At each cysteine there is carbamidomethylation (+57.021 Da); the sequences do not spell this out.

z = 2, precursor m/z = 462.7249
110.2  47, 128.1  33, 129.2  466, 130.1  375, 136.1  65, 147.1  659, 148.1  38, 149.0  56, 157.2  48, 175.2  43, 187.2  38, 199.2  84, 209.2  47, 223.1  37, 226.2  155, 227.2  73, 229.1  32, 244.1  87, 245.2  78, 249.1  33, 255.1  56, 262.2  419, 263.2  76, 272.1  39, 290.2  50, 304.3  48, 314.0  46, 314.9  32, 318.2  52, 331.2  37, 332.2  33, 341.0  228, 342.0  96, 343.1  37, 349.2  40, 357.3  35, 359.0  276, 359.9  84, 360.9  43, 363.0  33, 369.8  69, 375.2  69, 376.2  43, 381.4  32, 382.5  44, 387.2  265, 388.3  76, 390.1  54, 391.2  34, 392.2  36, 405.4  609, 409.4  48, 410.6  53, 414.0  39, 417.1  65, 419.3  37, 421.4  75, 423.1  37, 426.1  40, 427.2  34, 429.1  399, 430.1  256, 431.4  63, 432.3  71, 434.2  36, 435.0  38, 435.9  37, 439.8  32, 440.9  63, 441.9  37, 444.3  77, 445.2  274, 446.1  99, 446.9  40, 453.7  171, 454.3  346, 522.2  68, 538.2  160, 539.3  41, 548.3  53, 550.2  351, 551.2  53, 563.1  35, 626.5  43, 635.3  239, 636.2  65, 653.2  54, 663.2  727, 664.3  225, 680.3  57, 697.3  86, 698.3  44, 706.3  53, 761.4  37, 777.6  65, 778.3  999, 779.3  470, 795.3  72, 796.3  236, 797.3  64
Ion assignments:
m/z 147.1: y1 +K
m/z 262.2: y2 +D
m/z 375.2: y3 +L
m/z 538.2: y4 +Y
m/z 653.2: y5 +D
m/z 405.4: y6^2 +R
m/z 272.1: b2 +DR
m/z 387.2: b3 +D
m/z 550.2: b4 +Y
m/z 663.2: b5 +L
m/z 778.3: b6 +D
m/z 129.2: y1-18
m/z 255.1: b2-17
m/z 359.0: a3
m/z 244.1: a2 or y2-18
m/z 635.3: y5-18 or a5
m/z 453.7: precursor-18^2
m/z 136.1: imm(Y)
m/z 388.3: b3 iso1
m/z 539.3: y4 iso1
m/z 551.2: b4 iso1
m/z 664.3: b5 iso1
m/z 779.3: b6 iso1
Peptide: DRDYLDK - 99%
Mods: none
Molecular formula: C39H61N11O15
Monoisotopic mass: 923.4349 Da
Bonds covered: 6 of 6
Measured neutral mass: 923.435 Da
Residues whose order the peaks leave open: none

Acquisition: Proteins were proteolysed with trypsin. Acquired with HCD fragmentation. Fragment tolerance: 0.5 m/z.